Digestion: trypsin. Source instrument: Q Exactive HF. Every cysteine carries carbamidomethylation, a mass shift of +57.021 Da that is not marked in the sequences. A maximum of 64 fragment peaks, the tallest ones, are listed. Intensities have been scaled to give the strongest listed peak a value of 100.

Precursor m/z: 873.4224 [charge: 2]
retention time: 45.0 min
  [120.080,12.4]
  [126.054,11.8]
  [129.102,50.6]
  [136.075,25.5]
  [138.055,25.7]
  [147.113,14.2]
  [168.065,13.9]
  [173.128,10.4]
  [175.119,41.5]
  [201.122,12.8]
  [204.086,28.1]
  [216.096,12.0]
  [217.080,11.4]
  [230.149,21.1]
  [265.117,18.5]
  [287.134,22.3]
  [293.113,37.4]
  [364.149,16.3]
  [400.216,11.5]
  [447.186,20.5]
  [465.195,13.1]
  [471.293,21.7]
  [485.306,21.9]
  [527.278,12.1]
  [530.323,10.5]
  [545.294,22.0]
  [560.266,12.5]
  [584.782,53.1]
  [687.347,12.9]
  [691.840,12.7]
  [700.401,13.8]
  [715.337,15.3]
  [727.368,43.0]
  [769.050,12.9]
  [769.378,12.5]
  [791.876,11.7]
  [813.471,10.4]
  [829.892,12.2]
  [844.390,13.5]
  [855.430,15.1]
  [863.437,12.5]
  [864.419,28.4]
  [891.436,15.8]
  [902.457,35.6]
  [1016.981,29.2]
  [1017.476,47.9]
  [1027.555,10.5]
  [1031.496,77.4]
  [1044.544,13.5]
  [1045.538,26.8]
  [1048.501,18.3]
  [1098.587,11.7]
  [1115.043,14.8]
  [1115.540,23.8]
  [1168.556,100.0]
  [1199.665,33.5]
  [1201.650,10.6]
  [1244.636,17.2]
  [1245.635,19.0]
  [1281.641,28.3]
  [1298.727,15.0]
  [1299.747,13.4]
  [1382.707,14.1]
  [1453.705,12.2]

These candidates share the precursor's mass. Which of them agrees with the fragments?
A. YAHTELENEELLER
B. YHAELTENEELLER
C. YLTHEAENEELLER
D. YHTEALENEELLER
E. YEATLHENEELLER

E, which is YEATLHENEELLER. Matched b and y ion counts: 7 for A, 8 for B, 7 for C, 7 for D and 17 for E.

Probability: 99%
Peak annotations:
| m/z | ion |
|---|---|
| 175.119 | y1 +R |
| 530.323 | y4 +LLE |
| 902.457 | y7 +NEE |
| 1031.496 | y8 +E |
| 1168.556 | y9 +H |
| 584.782 | y9^2+ |
| 1281.641 | y10 +L |
| 1382.707 | y11 +T |
| 691.840 | y11^2+ |
| 1453.705 | y12 +A |
| 727.368 | y12^2+ |
| 791.876 | y13^2+ +E |
| 293.113 | b2 +YE |
| 364.149 | b3 +A |
| 465.195 | b4 +T |
| 715.337 | b6 +LH |
| 844.390 | b7 +E |
| 287.134 | y2-NH3 |
| 400.216 | y3-NH3 |
| 447.186 | b4-H2O |
| 560.266 | b5-H2O |
| 265.117 | a2 |
| 687.347 | a6 |
| 864.419 | prec-H2O^2+ |
| 136.075 | immonium Y |